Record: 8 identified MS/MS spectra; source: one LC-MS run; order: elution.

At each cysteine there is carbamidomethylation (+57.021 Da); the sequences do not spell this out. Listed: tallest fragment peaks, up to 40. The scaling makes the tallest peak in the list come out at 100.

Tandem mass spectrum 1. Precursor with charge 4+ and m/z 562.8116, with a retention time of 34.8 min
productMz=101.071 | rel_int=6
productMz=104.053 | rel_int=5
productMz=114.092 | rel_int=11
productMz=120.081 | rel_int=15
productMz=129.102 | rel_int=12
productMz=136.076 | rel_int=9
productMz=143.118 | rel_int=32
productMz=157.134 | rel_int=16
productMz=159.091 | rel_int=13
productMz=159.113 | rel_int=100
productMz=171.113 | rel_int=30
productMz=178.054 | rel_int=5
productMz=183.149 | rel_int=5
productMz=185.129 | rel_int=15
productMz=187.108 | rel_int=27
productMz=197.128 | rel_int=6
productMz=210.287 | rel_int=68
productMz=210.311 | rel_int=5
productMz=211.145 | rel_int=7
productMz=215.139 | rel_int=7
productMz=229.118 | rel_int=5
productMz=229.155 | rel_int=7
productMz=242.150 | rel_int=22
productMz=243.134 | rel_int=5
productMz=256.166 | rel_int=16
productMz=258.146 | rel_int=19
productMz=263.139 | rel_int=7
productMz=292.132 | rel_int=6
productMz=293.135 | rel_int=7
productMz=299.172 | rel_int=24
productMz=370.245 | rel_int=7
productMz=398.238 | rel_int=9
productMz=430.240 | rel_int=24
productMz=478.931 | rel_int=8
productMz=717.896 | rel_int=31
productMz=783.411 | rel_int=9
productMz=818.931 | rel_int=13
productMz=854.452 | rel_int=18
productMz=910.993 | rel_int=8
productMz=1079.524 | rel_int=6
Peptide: SVAVALAAMPLKPRPSGGDSAPR
Confidence: 90%
Not ruled out: none
PTMs: none
Precursor mass error: +0.7 ppm
Bond coverage: 8 of 22
Marked peaks: 430.24: y4+, 717.90: y14++, 478.93: y14+++, 783.41: y15++, 818.93: y16++, 854.45: y17++, 910.99: y18++, 187.11: b2+, 258.15: b3+, 293.14: y6-NH3++, 1079.52: y11-NH3+, 159.11: a2+, 143.12: internal-VA-CO, 157.13: internal-AL-CO, 171.11: internal-VA, 183.15: internal-PL-CO, 185.13: internal-AL, 211.15: internal-PL, 242.15: internal-AVA, 256.17: internal-ALA, 104.05: imm(M)

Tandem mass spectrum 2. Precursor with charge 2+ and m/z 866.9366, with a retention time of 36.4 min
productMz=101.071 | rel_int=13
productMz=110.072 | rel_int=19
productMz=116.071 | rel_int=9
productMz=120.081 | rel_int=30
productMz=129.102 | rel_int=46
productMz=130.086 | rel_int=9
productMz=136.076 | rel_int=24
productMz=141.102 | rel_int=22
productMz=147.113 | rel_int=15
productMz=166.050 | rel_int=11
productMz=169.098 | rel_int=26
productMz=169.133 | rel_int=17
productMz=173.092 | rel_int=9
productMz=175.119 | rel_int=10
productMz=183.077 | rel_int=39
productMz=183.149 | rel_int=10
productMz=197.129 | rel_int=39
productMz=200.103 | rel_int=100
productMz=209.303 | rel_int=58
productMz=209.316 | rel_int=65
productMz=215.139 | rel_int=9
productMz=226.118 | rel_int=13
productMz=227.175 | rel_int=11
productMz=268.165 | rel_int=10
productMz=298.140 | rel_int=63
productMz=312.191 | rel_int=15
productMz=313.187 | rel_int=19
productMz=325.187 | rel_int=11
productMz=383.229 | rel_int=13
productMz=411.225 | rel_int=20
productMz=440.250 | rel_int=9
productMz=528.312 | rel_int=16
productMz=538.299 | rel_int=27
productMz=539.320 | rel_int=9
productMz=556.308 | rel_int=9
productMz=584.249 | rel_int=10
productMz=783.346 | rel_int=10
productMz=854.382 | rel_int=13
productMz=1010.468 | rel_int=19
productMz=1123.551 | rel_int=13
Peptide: AQLPAEIGVAAQNCYK
Confidence: 99%
Not ruled out: none
PTMs: only the fixed ones
Precursor mass error: -1.6 ppm
Bond coverage: 8 of 15
Marked peaks: 147.11: y1+, 584.25: y4+, 783.35: y6+, 854.38: y7+, 1010.47: y9+, 1123.55: y10+, 200.10: b2+, 313.19: b3+, 129.10: y1-H2O+, 130.09: y1-NH3+, 183.08: b2-NH3+, 298.14: internal-PAE, 411.23: internal-LPAE, 101.07: imm(Q), 136.08: imm(Y)

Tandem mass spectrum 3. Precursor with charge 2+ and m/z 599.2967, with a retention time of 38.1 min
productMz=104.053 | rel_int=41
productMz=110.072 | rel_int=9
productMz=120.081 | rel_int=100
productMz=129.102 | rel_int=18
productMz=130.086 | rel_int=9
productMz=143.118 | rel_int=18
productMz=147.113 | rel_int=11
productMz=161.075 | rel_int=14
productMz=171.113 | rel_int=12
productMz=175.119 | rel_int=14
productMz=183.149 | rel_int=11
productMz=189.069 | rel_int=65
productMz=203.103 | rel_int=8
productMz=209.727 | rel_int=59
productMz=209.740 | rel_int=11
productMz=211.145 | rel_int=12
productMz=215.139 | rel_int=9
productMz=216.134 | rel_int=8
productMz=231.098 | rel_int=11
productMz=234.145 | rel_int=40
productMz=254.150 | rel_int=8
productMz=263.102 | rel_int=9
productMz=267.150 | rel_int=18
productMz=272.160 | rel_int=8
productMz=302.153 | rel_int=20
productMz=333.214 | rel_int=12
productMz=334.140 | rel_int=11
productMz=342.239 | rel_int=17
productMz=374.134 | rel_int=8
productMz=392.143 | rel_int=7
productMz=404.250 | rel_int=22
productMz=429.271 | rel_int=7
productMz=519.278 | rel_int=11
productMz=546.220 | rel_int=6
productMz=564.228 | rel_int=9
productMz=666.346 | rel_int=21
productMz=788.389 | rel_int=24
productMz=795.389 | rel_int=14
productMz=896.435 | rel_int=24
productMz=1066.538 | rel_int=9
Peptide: MGLTEFDAVSK
Confidence: 99%
Not ruled out: none
PTMs: none
Precursor mass error: +3.4 ppm
Bond coverage: 10 of 10
Marked peaks: 147.11: y1+, 234.15: y2+, 333.21: y3+, 404.25: y4+, 519.28: y5+, 666.35: y6+, 795.39: y7+, 896.44: y8+, 1066.54: y10+, 189.07: b2+, 302.15: b3+, 129.10: y1-H2O+, 130.09: y1-NH3+, 216.13: y2-H2O+, 161.08: a2+, 143.12: internal-GL-CO, 171.11: internal-GL, 203.10: internal-TE-CO, 215.14: internal-LT, 231.10: internal-TE, 254.15: internal-GLT-H2O, 263.10: internal-FD, 272.16: internal-GLT, 334.14: internal-FDA, 374.13: internal-EFD-H2O, 392.14: internal-EFD, 104.05: imm(M), 120.08: imm(F)

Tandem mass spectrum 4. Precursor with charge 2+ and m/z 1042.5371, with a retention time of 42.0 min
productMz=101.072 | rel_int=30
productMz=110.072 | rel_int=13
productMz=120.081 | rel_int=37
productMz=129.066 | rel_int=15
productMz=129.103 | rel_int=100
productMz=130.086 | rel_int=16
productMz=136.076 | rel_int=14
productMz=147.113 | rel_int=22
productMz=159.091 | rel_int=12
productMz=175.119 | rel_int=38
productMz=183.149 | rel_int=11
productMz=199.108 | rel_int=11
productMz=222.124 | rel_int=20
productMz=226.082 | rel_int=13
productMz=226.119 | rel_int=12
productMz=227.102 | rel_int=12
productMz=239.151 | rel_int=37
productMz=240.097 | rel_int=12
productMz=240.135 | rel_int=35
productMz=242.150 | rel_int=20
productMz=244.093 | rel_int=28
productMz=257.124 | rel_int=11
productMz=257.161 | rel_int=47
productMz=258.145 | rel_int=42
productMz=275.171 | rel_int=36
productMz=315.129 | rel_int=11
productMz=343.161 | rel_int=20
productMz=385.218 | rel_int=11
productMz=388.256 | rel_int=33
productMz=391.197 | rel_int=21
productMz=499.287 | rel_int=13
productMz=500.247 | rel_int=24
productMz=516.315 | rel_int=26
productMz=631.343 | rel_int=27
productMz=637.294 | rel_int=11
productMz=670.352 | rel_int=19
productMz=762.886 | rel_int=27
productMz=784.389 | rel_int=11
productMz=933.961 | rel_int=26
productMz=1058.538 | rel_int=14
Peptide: KQQDAVNELAEQVDQLQK
Confidence: 99%
Not ruled out: none
PTMs: none
Precursor mass error: +2.4 ppm
Bond coverage: 10 of 17
Marked peaks: 147.11: y1+, 275.17: y2+, 388.26: y3+, 516.32: y4+, 631.34: y5+, 257.16: b2+, 385.22: b3+, 500.25: b4+, 670.35: b6+, 784.39: b7+, 129.10: y1-H2O+, 130.09: y1-NH3+, 258.15: y2-NH3+, 499.29: y4-NH3+, 239.15: b2-H2O+, 240.14: b2-NH3+, 242.15: internal-QL, 244.09: internal-QD, 257.12: internal-QQ, 315.13: internal-QDA, 343.16: internal-VNE, 101.07: imm(Q)

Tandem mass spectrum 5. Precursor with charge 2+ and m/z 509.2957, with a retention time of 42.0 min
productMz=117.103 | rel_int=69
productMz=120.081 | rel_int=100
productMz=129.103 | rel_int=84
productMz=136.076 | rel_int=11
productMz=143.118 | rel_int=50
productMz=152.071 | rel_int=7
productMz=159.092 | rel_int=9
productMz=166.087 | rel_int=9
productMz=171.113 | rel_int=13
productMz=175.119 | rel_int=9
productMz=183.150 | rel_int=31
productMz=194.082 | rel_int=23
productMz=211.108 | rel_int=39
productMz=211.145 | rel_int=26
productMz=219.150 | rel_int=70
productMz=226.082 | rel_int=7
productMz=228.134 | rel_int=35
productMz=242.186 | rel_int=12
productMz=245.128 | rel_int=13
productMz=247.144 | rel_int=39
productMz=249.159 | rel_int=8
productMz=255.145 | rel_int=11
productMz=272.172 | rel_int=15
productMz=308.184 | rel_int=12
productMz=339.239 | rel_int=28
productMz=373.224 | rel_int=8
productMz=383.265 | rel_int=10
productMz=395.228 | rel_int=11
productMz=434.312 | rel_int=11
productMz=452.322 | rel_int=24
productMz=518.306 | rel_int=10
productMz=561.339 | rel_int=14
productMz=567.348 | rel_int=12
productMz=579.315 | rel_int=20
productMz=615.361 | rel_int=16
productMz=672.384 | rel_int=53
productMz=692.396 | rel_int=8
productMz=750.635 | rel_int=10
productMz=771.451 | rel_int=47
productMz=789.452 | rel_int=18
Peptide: VFVGPFVPR
Confidence: 99%
Not ruled out: none
PTMs: none
Precursor mass error: -3.8 ppm
Bond coverage: 6 of 8
Marked peaks: 175.12: y1+, 272.17: y2+, 518.31: y4+, 615.36: y5+, 308.18: y5++, 672.38: y6+, 771.45: y7+, 247.14: b2+, 255.15: y2-NH3+, 219.15: a2+, 120.08: imm(F)

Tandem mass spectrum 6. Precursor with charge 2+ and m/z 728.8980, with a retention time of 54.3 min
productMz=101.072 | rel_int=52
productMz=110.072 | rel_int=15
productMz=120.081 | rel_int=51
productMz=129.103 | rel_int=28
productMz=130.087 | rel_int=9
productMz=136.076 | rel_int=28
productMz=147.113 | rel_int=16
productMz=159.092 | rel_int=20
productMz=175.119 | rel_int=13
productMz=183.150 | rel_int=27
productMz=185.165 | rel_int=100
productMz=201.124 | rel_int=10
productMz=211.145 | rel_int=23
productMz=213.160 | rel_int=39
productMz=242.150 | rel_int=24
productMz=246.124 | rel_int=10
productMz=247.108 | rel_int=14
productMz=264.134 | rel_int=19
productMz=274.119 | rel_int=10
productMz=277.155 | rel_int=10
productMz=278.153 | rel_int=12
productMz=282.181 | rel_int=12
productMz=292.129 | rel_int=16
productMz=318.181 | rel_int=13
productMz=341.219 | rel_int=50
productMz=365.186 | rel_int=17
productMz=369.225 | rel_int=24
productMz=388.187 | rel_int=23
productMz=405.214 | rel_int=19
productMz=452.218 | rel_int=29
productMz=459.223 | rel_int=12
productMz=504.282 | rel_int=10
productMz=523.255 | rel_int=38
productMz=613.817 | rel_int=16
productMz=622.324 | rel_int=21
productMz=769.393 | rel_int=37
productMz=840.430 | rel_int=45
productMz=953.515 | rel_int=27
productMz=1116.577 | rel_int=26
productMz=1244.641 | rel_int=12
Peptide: VIQYLAFVASSMK
Confidence: 99%
Not ruled out: none
PTMs: none
Precursor mass error: +1.3 ppm
Bond coverage: 11 of 12
Marked peaks: 147.11: y1+, 278.15: y2+, 365.19: y3+, 452.22: y4+, 523.26: y5+, 622.32: y6+, 769.39: y7+, 840.43: y8+, 953.52: y9+, 1116.58: y10+, 1244.64: y11+, 213.16: b2+, 341.22: b3+, 504.28: b4+, 129.10: y1-H2O+, 130.09: y1-NH3+, 613.82: y11-H2O++, 185.17: a2+, 242.15: internal-IQ, 264.13: internal-QY-CO, 277.16: internal-YL, 292.13: internal-QY, 318.18: internal-AFV, 405.21: internal-IQY, 101.07: imm(Q), 120.08: imm(F), 136.08: imm(Y)

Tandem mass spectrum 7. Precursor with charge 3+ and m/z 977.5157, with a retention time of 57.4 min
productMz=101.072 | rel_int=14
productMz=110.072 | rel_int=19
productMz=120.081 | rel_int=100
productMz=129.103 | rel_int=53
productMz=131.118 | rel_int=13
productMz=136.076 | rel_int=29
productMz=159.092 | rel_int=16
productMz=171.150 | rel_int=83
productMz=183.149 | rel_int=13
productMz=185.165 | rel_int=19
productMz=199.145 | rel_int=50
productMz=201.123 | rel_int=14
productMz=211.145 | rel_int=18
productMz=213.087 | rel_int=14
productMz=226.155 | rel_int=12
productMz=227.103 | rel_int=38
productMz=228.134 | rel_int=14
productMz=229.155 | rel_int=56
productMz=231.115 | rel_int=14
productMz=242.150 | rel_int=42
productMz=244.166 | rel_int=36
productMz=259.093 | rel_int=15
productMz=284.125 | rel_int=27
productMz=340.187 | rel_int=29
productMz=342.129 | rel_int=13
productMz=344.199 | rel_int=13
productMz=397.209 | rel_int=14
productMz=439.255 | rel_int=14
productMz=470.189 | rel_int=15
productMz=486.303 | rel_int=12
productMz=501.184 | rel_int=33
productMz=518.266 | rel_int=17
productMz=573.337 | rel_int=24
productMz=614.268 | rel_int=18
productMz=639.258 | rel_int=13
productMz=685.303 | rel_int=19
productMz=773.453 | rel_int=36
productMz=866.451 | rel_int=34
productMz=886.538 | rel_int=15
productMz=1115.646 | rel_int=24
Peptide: VVFGPELVMLNPDEQFTQLSLSGGKPK
Confidence: 90%
Not ruled out: none
PTMs: none
Precursor mass error: -0.2 ppm
Bond coverage: 8 of 26
Marked peaks: 244.17: y2+, 486.30: y5+, 573.34: y6+, 773.45: y8+, 886.54: y9+, 1115.65: y11+, 866.45: y16++, 199.15: b2+, 129.10: y1-H2O+, 226.16: y2-H2O+, 171.15: a2+, 284.13: internal-GPE, 340.19: internal-PEL, 342.13: internal-PDE, 344.20: internal-LVM, 397.21: internal-GPEL, 439.26: internal-PELV, 470.19: internal-PDEQ, 101.07: imm(Q), 120.08: imm(F)

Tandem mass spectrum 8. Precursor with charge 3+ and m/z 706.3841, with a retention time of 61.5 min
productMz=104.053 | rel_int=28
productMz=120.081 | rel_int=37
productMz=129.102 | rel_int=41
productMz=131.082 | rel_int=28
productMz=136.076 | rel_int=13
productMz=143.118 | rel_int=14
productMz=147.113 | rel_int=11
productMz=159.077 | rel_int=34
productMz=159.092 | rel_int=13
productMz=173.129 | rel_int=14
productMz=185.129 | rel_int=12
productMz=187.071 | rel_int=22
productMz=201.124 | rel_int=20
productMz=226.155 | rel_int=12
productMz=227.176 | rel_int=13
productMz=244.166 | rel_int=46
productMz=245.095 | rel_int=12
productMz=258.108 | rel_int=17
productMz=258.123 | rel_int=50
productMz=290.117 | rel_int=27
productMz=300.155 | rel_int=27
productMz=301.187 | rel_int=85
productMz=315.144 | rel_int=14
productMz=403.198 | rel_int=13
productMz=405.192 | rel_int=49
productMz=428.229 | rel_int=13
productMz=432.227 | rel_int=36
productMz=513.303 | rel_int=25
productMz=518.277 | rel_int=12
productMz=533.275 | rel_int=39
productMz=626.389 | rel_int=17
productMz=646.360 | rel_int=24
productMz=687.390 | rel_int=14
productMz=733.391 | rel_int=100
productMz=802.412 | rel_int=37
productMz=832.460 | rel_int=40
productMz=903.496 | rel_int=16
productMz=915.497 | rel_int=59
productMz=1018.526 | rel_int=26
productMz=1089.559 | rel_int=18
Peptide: SAMLKGVDILADAVSITMGPK
Confidence: 99%
Not ruled out: none
PTMs: none
Precursor mass error: +1.5 ppm
Bond coverage: 17 of 20
Marked peaks: 147.11: y1+, 244.17: y2+, 301.19: y3+, 432.23: y4+, 533.28: y5+, 646.36: y6+, 733.39: y7+, 832.46: y8+, 903.50: y9+, 1018.53: y10+, 1089.56: y11+, 159.08: b2+, 290.12: b3+, 403.20: b4+, 687.39: b7+, 802.41: b8+, 915.50: b9+, 129.10: y1-H2O+, 226.16: y2-H2O+, 131.08: a2+, 173.13: internal-SI-CO, 185.13: internal-LA, 187.07: internal-AD, 201.12: internal-SI, 227.18: internal-IL, 258.11: internal-ADA, 300.16: internal-LAD, 104.05: imm(M)

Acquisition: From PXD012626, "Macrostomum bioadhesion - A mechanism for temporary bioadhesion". organism=Macrostomum lignano. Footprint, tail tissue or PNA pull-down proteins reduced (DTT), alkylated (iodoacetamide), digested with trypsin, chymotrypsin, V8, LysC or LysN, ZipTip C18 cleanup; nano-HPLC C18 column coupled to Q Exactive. Recorded for this sample: strain: DV1. Protease used: trypsin. The instrument was Q Exactive, and the fragmentation method was HCD.